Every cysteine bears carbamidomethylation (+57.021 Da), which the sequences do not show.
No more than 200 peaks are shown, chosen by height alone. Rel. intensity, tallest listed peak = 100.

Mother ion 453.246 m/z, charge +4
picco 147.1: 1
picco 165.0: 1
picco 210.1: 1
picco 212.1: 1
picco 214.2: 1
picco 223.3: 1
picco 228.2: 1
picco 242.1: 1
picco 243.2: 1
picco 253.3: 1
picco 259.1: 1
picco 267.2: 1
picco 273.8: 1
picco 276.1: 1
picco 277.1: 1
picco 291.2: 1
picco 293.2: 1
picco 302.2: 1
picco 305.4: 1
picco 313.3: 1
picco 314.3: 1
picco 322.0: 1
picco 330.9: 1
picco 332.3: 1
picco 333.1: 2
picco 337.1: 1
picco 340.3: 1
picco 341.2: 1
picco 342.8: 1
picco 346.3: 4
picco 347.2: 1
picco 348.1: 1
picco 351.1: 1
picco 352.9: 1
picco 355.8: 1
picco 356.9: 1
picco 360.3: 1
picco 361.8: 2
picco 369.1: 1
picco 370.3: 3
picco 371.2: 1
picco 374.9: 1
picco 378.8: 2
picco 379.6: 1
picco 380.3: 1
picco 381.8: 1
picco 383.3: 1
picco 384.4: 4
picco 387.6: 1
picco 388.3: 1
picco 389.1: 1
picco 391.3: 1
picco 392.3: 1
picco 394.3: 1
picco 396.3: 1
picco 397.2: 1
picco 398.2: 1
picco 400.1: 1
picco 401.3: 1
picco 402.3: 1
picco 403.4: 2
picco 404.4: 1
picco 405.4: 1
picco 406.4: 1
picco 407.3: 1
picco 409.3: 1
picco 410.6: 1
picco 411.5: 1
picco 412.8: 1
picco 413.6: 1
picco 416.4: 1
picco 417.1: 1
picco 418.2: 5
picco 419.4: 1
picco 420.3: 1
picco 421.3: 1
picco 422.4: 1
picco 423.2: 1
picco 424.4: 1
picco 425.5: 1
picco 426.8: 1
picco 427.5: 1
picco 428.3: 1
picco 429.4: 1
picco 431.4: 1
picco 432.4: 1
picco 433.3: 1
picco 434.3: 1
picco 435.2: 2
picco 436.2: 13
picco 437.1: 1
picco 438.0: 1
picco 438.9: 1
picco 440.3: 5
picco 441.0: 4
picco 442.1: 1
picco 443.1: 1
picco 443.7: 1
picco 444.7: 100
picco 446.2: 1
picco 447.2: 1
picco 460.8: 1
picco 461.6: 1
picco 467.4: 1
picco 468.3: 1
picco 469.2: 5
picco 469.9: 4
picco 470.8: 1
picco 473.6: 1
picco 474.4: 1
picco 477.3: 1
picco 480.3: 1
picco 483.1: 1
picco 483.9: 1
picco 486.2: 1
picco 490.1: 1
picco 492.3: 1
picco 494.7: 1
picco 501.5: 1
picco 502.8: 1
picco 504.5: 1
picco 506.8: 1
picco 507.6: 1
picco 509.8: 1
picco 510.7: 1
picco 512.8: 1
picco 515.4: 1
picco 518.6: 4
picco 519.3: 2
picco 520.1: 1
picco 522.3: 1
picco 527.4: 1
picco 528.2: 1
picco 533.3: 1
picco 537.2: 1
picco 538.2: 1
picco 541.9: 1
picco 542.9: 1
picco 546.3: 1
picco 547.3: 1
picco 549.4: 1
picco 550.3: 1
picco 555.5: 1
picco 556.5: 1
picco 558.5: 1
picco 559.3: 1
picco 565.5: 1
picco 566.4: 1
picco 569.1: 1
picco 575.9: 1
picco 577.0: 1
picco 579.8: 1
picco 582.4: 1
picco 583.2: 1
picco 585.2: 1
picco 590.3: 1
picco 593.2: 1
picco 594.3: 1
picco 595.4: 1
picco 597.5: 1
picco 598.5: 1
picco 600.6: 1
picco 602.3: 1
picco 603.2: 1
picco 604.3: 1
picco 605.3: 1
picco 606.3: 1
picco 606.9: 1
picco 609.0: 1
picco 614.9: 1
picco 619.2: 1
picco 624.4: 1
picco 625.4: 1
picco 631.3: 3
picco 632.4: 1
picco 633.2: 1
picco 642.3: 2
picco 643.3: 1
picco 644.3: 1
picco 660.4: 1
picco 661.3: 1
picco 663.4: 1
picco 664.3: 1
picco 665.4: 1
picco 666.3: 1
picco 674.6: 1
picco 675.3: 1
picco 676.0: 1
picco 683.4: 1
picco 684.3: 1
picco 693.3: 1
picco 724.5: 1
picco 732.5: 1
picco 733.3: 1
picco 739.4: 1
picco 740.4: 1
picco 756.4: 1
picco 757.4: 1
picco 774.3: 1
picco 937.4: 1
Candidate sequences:
* KAHLMEVQVNGGTVAQK	strong, 90%
Molecular formula: C77H132N24O24S
Share of listed intensity explained: 6%
Bonds covered: 4 of 16
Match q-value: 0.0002
Stretches of unproven order: K1-Q8, G11-V14, A15-K17
Peak identities: y3 346.3 | b10³⁺ 384.4 | b8²⁺ 469.2 | b9²⁺ 518.6

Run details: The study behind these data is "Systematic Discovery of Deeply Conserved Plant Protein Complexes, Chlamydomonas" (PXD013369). Sample source (organism): Chlamydomonas reinhardtii. Native lysis (liquid N2 grinding, freeze-thaw, NP40 buffer, sonication) or CelLytic PN nuclear extraction; SEC (BioSep-SEC-s4000) or mixed-bed ion exchange (PolyWAX-PolyWAX-PolyCAT); trypsin digestion (SP3 or in solution); C18 desalting; 75 min topspeed CID LC-MS/MS on Orbitrap Fusion or Fusion Lumos. Sample details: run type: fraction series; strain: UTEX 2337 (cell wall-less); material: whole cells; extract: nuclear extract (CelLytic PN kit); method: size exclusion fractionation (BioSep-SEC-s4000), Orbitrap Fusion; fraction: 14. Proteins were digested with trypsin. Expect fragment mass errors of up to 0.5 m/z.